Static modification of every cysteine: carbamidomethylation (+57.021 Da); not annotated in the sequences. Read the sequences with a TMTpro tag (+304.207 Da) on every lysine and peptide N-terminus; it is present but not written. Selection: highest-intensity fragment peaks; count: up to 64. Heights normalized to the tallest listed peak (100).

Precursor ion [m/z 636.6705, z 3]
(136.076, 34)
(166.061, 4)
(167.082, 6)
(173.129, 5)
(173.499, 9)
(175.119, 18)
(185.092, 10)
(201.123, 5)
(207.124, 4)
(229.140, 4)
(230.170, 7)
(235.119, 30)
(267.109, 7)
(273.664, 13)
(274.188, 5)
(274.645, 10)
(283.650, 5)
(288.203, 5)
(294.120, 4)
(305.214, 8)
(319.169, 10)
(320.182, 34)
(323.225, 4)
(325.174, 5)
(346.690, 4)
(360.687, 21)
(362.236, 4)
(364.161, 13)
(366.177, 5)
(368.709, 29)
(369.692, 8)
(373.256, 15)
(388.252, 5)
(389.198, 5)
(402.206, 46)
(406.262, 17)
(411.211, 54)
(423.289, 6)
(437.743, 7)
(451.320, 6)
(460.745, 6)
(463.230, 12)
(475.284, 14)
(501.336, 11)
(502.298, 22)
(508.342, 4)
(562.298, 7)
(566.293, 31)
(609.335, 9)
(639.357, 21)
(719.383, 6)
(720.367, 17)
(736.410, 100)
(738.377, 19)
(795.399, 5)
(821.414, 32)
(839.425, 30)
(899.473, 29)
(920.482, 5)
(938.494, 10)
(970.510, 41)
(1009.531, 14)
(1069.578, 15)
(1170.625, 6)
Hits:
1. TCATTVAYPHEVVR - 99%
Elemental formula: C77[13C]7H135N21[15N]2O25S; Calculated mass: 1906.9896 Da; Precursor mass error: +0.1 ppm; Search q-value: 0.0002; Measured neutral mass: 1906.990 Da
Marked peaks: 736.410 y6 | 970.510 y8 | 320.182 y5(2+) | 136.076 immonium Y | 821.414 b5-18 | 566.293 b2 | 839.425 b5 | 235.119 internal PH | 368.709 y6(2+) | 899.473 y7 | 502.298 y4 | 639.357 y5 | 738.377 b4 | 175.119 y1 | 720.367 b4-18 | 406.262 b1 | 373.256 y3 | 1069.578 y9 | 1009.531 b7 | 364.161 internal PHE | 463.230 internal PHEV | 938.494 b6 | 609.335 a3 | 305.214 intact tag | 267.109 internal HE | 562.298 internal PHEVV | 719.383 y6-17 | 1170.625 y10 | 920.482 b6-18 | 173.129 internal TV-28 | 274.188 y2 | 366.177 internal HEV | 201.123 internal TV | 207.124 internal PH-28

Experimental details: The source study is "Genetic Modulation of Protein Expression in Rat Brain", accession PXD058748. Sample origin: Rattus norvegicus. Experimental condition: material: whole brain. Proteolysis was carried out with trypsin. Tandem mass spectra were obtained on Orbitrap Fusion by means of HCD fragmentation.